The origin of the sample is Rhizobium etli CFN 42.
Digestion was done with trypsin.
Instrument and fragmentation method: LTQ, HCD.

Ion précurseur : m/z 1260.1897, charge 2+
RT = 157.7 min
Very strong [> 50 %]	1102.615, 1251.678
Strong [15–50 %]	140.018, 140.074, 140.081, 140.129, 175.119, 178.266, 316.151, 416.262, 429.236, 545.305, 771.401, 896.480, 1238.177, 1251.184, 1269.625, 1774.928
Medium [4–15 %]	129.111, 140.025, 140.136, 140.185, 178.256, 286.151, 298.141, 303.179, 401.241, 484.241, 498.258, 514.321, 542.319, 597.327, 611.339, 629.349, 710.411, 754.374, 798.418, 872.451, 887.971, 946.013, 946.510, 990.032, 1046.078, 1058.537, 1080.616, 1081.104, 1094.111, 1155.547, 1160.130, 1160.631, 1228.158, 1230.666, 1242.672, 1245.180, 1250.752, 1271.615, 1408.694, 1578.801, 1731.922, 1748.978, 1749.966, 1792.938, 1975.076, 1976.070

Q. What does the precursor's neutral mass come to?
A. 2518.365 Da. Working: subtract the proton mass 1.00728 from the m/z, then multiply by 2.

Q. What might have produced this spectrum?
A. LSDILSVPVAVRPNWTPEEIQR (0.99)

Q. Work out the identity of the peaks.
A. 1102.615 -> y_19²⁺; 1251.678 -> precursor-NH3²⁺; 1251.184 -> precursor-H2O²⁺; 175.119 -> y_1; 1774.928 -> y_15-NH3; 1269.625 -> y_10; 545.305 -> y_4; 316.151 -> b_3; 416.262 -> y_3; 896.480 -> y_15²⁺; 429.236 -> b_4; 771.401 -> y_6; 401.241 -> a_4; 1250.752 -> b_12; 1160.631 -> y_20²⁺+i; 946.510 -> y_16²⁺+i; 1408.694 -> y_11-NH3; 611.339 -> b_6-H2O; 872.451 -> y_7; 710.411 -> b_7-H2O; 1976.070 -> b_18+i; 946.013 -> y_16²⁺; 542.319 -> b_5; 1046.078 -> y_18²⁺; 298.141 -> b_3-H2O; 754.374 -> y_6-NH3; 1160.130 -> y_20²⁺; 1094.111 -> y_19-NH3²⁺; 1578.801 -> y_13-NH3; 303.179 -> y_2; 629.349 -> b_6; 798.418 -> y_13²⁺; 1975.076 -> b_18; 1155.547 -> y_9-NH3; 887.971 -> y_15-NH3²⁺; 1058.537 -> y_8; 1748.978 -> b_16; 286.151 -> y_2-NH3; 514.321 -> a_5

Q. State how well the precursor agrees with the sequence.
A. Calc. m/z 1260.1845, error +4.2 ppm.

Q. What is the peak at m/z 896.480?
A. m/z 896.480 represents y_15²⁺, namely the last 15 residues (PVAVRPNWTPEEIQR), charge 2+.

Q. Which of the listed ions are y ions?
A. y1, y2, y3, y4, y6, y7, y8, y10, y13, y15, y16, y18, y19 and y20.